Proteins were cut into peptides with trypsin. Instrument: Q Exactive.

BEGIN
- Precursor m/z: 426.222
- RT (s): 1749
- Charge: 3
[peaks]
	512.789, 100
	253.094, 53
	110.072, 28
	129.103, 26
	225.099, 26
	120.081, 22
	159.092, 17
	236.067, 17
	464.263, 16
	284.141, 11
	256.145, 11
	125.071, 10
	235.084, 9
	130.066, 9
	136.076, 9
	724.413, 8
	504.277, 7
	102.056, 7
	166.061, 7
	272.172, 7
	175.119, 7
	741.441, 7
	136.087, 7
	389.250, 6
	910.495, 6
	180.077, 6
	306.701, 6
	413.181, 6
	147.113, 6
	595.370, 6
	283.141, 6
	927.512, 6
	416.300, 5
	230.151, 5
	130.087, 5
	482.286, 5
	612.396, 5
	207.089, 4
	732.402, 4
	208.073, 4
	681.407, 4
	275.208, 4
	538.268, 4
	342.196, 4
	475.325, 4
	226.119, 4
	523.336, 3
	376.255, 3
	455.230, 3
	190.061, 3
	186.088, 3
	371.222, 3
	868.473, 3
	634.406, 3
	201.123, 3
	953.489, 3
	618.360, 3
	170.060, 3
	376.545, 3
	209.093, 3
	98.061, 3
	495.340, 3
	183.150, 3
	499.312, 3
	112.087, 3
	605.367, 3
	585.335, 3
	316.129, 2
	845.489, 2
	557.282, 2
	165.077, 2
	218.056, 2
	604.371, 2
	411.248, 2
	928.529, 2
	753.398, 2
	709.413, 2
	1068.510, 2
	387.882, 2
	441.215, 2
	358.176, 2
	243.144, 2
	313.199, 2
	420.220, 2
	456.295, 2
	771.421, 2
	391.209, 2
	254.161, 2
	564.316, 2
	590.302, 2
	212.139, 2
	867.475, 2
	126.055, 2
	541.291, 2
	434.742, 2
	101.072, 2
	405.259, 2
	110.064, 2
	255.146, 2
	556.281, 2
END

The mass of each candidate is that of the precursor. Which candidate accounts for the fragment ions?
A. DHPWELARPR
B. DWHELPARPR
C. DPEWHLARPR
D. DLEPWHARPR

A, which is DHPWELARPR. b and y ion matches: 11 for A, 3 for B, 5 for C and 3 for D.

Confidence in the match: very high
Annotation:
ion	m/z
y8++	512.789
b2	253.094
Imm-H	110.072
a2	225.099
Imm-W	159.092
y7++	464.263
PW internal	284.141
PW-CO internal	256.145
b2-H2O	235.084
y6-NH3	724.413
y8-NH3++	504.277
Imm-E	102.056
y2	272.172
y1	175.119
y6	741.441
y7-NH3	910.495
y5++	306.701
PWE internal	413.181
y5-NH3	595.370
y7	927.512
y4-NH3	482.286
y5	612.396
y8+++	342.196
y6++	371.222
y4	499.312
Imm-R-NH3	112.087
WE internal	316.129
y3-NH3	411.248
y9+++	387.882
prec-H2O+++	420.220
y2-H2O	254.161
y2-NH3	255.146